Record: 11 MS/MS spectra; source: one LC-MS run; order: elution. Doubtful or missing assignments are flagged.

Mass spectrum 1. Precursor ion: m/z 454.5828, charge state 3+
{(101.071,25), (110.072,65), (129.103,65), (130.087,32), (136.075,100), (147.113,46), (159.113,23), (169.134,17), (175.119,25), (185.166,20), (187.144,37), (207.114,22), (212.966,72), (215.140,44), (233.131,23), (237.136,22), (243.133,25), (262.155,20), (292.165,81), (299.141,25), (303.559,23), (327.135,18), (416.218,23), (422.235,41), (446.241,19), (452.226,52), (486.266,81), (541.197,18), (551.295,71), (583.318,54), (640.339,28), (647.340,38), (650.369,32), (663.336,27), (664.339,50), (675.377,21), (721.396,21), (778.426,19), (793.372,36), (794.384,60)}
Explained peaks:
| m/z | ion |
|---|---|
| 147.113 | y1 |
| 486.266 | y5 |
| 583.318 | y6 |
| 292.165 | y6 2+ |
| 640.339 | y7 |
| 452.226 | b5 |
| 551.295 | b6 |
| 650.369 | b7 |
| 721.396 | b8 |
| 778.426 | b9 |
| 129.103 | y1-H2O |
| 130.087 | y1-NH3 |
| 110.072 | imm H |
Putative peptide: SGAHVVVAGPPNAGK at M+1 - secure
Modified residues: none | Taxon: Bos taurus | Residues the ladder does not order: S1-V5, P11-G14

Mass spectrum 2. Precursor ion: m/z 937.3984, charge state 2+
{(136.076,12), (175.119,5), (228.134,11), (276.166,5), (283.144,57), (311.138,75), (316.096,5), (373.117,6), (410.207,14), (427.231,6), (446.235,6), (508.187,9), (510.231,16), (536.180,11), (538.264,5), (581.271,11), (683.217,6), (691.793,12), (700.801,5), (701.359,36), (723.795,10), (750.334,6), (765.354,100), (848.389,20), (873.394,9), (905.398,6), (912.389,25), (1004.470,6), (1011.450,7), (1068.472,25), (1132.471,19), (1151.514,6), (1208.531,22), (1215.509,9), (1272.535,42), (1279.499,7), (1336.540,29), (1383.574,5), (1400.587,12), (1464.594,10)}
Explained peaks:
| m/z | ion |
|---|---|
| 175.119 | y1 |
| 276.166 | y2 |
| 510.231 | y4 |
| 581.271 | y5 |
| 765.354 | y7 |
| 1279.499 | y11 |
| 1336.540 | y12 |
| 1464.594 | y13 |
| 311.138 | b2 |
| 410.207 | b3 |
| 538.264 | b4 |
| 446.235 | y4-CH4SO |
| 701.359 | y7-CH4SO |
| 1215.509 | y11-CH4SO |
| 1272.535 | y12-CH4SO |
| 1400.587 | y13-CH4SO |
| 723.795 | y13-H2O 2+ |
| 283.144 | a2 |
| 905.398 | p-CH4SO 2+ |
| 228.134 | internal-VQ |
| 136.076 | imm Y |
Putative peptide: YFVQGM[+31.9898]GYMPSASM[+15.9949]TR - uncertain; YFVQGMGYM[+31.9898]PSASM[+15.9949]TR - uncertain
Localization is not certain.
Taxon: Bos taurus

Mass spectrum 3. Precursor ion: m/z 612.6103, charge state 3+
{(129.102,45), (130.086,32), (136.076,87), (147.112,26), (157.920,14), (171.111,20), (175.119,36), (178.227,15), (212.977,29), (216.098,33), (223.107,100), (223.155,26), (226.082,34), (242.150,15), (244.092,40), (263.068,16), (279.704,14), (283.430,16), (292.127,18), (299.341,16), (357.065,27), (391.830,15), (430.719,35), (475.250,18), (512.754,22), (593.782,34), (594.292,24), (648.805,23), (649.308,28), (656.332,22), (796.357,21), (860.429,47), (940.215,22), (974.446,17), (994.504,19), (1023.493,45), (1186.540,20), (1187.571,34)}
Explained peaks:
| m/z | ion |
|---|---|
| 175.119 | y1 |
| 656.332 | y6 |
| 860.429 | y8 |
| 430.719 | y8 2+ |
| 1023.493 | y9 |
| 1186.540 | y10 |
| 593.782 | y10 2+ |
| 796.357 | y13 2+ |
| 244.092 | b2 |
| 648.805 | y11-H2O 2+ |
| 649.308 | y11-NH3 2+ |
| 226.082 | b2-H2O |
| 216.098 | a2 |
| 292.127 | internal-YQ |
| 136.076 | imm Y |
Putative peptide: NENYQYYGFSHTVGR at M+1 - probable
Modified residues: none | Taxon: Bos taurus | Residues the ladder does not order: N1-E2, N3-Q5, G8-F9, S10-G14

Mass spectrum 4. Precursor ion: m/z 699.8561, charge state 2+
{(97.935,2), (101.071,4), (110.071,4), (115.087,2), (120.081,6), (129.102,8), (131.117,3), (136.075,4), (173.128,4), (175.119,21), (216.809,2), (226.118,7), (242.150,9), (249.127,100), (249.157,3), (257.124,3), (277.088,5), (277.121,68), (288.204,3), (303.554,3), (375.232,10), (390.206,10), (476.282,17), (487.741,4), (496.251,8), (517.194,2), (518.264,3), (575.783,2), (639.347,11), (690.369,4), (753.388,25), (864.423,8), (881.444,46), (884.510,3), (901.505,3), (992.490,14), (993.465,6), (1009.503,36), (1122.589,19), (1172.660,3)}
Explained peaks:
| m/z | ion |
|---|---|
| 175.119 | y1 |
| 288.204 | y2 |
| 375.232 | y3 |
| 476.282 | y4 |
| 639.347 | y5 |
| 753.388 | y6 |
| 881.444 | y7 |
| 1009.503 | y8 |
| 1122.589 | y9 |
| 277.121 | b2 |
| 390.206 | b3 |
| 518.264 | b4 |
| 864.423 | y7-NH3 |
| 496.251 | y8-H2O 2+ |
| 249.127 | a2 |
| 242.150 | internal-LQ |
| 257.124 | internal-QQ |
| 101.071 | imm Q |
| 136.075 | imm Y |
Putative peptide: M[+31.9898]ILQQNYTSLR - probable
Modified residues: dioxidation on M1 | Precursor error: +0.2 ppm | Taxon: Bos taurus | Residues the ladder does not order: M1-I2

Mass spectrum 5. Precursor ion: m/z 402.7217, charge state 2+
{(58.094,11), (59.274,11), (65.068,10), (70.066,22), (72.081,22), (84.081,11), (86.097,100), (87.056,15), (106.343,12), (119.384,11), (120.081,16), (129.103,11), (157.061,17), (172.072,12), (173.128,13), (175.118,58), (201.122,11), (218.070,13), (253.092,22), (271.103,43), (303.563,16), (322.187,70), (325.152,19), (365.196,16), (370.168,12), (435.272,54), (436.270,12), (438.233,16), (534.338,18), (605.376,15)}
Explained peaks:
| m/z | ion |
|---|---|
| 175.118 | y1 |
| 322.187 | y2 |
| 435.272 | y3 |
| 534.338 | y4 |
| 157.061 | b2 |
| 271.103 | b3 |
| 370.168 | b4 |
| 253.092 | b3-H2O |
| 172.072 | internal-GN |
| 72.081 | imm V |
| 86.097 | imm L/I |
| 87.056 | imm N |
| 120.081 | imm F |
Putative peptide: [+27.9949]-AGNVIFR - probable
Modified residues: formylation on the N-terminus | Precursor error: -0.2 ppm | Residues the ladder does not order: A1-G2

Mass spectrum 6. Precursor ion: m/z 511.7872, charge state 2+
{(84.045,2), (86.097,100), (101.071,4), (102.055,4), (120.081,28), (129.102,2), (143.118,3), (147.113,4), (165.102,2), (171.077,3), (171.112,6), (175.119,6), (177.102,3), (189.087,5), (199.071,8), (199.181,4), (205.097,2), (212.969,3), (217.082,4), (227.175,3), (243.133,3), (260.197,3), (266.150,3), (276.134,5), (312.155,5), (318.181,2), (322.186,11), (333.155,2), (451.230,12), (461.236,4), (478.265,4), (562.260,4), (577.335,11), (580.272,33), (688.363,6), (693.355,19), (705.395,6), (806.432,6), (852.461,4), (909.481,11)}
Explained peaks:
| m/z | ion |
|---|---|
| 147.113 | y1 |
| 260.197 | y2 |
| 478.265 | y3 |
| 577.335 | y4 |
| 705.395 | y5 |
| 852.461 | y6 |
| 909.481 | y7 |
| 171.112 | b2 |
| 318.181 | b3 |
| 129.102 | y1-H2O |
| 461.236 | y3-NH3 |
| 688.363 | y5-NH3 |
| 143.118 | a2 |
| 177.102 | internal-GF-CO |
| 205.097 | internal-GF |
| 276.134 | internal-FQ |
| 333.155 | internal-GFQ |
| 84.045 | imm Q-NH3 |
| 86.097 | imm L/I |
| 101.071 | imm Q |
| 120.081 | imm F |
Putative peptide: LGFQVW[+31.9898]LK - probable
Modified residues: dioxidation on W6 | Precursor error: +0.2 ppm | Taxon: Bos taurus | Residues the ladder does not order: none

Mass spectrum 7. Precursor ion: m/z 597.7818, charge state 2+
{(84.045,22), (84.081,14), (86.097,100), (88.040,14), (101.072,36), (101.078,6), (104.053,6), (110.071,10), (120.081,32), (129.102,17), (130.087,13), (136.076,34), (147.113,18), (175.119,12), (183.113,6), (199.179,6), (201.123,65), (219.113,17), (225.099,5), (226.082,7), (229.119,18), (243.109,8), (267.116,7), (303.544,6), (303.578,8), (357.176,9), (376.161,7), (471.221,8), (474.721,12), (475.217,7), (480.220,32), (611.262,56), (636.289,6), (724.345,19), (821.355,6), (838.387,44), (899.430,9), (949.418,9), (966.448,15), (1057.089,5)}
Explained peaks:
| m/z | ion |
|---|---|
| 175.119 | y1 |
| 480.220 | y3 |
| 611.262 | y4 |
| 724.345 | y5 |
| 838.387 | y6 |
| 966.448 | y7 |
| 229.119 | b2 |
| 357.176 | b3 |
| 471.221 | b4 |
| 376.161 | y2-NH3 |
| 821.355 | y6-NH3 |
| 949.418 | y7-NH3 |
| 474.721 | y7-H2O 2+ |
| 475.217 | y7-NH3 2+ |
| 88.040 | a1 |
| 201.123 | a2 |
| 243.109 | internal-QN |
| 84.045 | imm Q-NH3 |
| 86.097 | imm L/I |
| 101.072 | imm Q |
| 104.053 | imm M |
Putative peptide: DLQNLMSW[+31.9898]R - probable
Modified residues: dioxidation on W8 | Precursor error: -0.7 ppm | Taxon: Bos taurus | Residues the ladder does not order: D1-L2, S7-W8

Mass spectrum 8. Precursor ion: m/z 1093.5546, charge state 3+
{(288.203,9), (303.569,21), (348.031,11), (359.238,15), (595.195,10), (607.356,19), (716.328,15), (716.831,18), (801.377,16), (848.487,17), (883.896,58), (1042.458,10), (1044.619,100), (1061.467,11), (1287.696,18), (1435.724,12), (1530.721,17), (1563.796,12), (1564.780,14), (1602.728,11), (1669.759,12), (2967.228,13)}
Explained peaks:
| m/z | ion |
|---|---|
| 288.203 | y2 |
| 359.238 | y3 |
| 607.356 | y5 |
| 848.487 | y7 |
| 1044.619 | y9 |
| 1287.696 | y11 |
| 1563.796 | y13 |
| 716.328 | b13 2+ |
| 1530.721 | b14 |
| 801.377 | b15 2+ |
| 716.831 | b13 2+ M+1 |
Putative peptide: LSQTSNVDKEEEAVAIEM[+15.9949]NEPVQLTFALR at M+1 - probable
Modified residues: oxidation on M18 | Taxon: Bos taurus | Residues the ladder does not order: L1-A13, E17-M18, N19-E20, P21-V22, Q23-L24, T25-F26, L28-R29

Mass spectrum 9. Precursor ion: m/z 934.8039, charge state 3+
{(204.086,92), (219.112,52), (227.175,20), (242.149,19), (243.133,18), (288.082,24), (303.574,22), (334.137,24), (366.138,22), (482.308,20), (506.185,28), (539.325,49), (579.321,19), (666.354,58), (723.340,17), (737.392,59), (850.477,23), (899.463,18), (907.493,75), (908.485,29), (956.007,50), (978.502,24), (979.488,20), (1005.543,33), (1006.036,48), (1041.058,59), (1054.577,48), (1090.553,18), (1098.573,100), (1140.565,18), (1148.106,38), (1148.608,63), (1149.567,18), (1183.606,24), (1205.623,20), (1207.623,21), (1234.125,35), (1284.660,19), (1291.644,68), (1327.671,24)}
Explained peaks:
| m/z | ion |
|---|---|
| 579.321 | y5 |
| 666.354 | y6 |
| 737.392 | y7 |
| 850.477 | y8 |
| 907.493 | y9 |
| 1054.577 | y10 |
| 1183.606 | y11 |
| 1284.660 | y12 |
| 899.463 | y17 2+ |
| 956.007 | y18 2+ |
| 1005.543 | y19 2+ |
| 1041.058 | y20 2+ |
| 1098.573 | y21 2+ |
| 1148.106 | y22 2+ |
| 1205.623 | y23 2+ |
| 1234.125 | y24 2+ |
| 1291.644 | y25 2+ |
| 219.112 | b2 |
| 334.137 | b3 |
| 506.185 | b5 |
| 242.149 | internal-GLA |
| 288.082 | internal-DGD |
| 1006.036 | y19 2+ M+1 |
| 1148.608 | y22 2+ M+1 |
Putative peptide: FADGDVDAVLTRANATEFGLASGVFTR at M+2 - secure
Modified residues: none | Taxon: Bos taurus | Residues the ladder does not order: F1-A2, T11-A15, G23-R27

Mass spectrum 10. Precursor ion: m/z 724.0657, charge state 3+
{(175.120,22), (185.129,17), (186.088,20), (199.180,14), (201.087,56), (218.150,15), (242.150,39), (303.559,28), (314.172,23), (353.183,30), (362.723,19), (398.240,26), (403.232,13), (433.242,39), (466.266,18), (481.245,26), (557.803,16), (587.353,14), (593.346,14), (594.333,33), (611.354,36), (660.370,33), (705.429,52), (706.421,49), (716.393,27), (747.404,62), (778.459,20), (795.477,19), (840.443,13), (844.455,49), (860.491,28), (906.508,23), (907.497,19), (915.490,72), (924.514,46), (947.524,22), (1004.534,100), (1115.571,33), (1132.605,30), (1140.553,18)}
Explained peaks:
| m/z | ion |
|---|---|
| 218.150 | y2 |
| 433.242 | y4 |
| 660.370 | y6 |
| 747.404 | y7 |
| 860.491 | y8 |
| 947.524 | y9 |
| 1004.534 | y10 |
| 1132.605 | y11 |
| 611.354 | b6 |
| 795.477 | b8 |
| 924.514 | b9 |
| 1115.571 | y11-NH3 |
| 557.803 | y11-H2O 2+ |
| 353.183 | b3-NH3 |
| 481.245 | b5-NH3 |
| 593.346 | b6-H2O |
| 594.333 | b6-NH3 |
| 706.421 | b7-H2O |
| 778.459 | b8-NH3 |
| 906.508 | b9-H2O |
| 907.497 | b9-NH3 |
| 185.129 | internal-LA |
| 186.088 | internal-QG |
| 201.087 | internal-AE |
| 242.150 | internal-QL |
| 314.172 | internal-IAE |
Putative peptide: QQLAGLIAELQGSLSNLSQAK at M+1 - secure
Modified residues: none | Taxon: Bos taurus | Residues the ladder does not order: Q1-L6, I7-A8, N16-L17, S18-Q19, A20-K21

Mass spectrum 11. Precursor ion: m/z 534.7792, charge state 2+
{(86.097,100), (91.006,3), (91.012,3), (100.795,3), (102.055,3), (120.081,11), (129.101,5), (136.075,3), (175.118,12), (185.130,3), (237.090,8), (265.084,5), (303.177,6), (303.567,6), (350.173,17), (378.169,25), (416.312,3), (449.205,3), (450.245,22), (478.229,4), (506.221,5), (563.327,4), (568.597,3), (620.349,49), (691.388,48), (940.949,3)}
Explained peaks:
| m/z | ion |
|---|---|
| 175.118 | y1 |
| 303.177 | y2 |
| 450.245 | y3 |
| 563.327 | y4 |
| 620.349 | y5 |
| 691.388 | y6 |
| 265.084 | b2 |
| 378.169 | b3 |
| 449.205 | b4 |
| 506.221 | b5 |
| 237.090 | a2 |
| 350.173 | a3 |
| 478.229 | a5 |
| 185.130 | internal-LA |
| 86.097 | imm L/I |
| 120.081 | imm F |
Putative peptide: C[+47.9847]LLAGLFQR - probable
Modified residues: trioxidation on C1 | Precursor error: +0.5 ppm | Taxon: Bos taurus | Residues the ladder does not order: C1-L2

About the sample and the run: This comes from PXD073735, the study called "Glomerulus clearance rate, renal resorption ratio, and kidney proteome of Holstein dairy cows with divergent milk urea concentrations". The sample was sourced from Bos taurus. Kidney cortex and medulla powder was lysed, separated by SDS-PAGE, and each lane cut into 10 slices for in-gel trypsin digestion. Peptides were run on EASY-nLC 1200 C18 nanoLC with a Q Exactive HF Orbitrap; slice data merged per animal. Sample conditions: strain: German Holstein; material: kidney cortex and medulla; medium: total mixed ration, 15% crude protein. Peptides were produced with trypsin as the protease. The spectra were recorded on Q Exactive HF.